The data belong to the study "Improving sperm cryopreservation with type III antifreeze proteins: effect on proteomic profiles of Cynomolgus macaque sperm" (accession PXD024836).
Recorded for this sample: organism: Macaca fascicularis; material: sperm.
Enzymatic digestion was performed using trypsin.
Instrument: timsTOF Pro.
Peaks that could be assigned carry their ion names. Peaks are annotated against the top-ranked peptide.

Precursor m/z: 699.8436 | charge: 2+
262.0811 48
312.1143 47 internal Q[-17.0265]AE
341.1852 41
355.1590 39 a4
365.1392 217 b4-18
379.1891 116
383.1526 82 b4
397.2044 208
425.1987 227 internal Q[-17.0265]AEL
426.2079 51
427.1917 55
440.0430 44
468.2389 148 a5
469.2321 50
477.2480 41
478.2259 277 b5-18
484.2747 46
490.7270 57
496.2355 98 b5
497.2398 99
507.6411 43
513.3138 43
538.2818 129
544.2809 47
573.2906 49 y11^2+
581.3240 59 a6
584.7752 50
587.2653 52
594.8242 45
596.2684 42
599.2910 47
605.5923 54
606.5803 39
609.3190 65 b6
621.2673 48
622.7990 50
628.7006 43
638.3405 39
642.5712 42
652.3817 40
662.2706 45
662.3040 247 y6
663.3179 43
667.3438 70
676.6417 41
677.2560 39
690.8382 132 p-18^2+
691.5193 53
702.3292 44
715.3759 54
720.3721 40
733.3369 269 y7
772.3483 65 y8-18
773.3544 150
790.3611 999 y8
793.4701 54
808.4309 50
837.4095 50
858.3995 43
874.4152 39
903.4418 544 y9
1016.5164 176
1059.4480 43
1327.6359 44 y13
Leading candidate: AQ[-17.0265]AELLGAADEATR
Reliability: moderate, 70%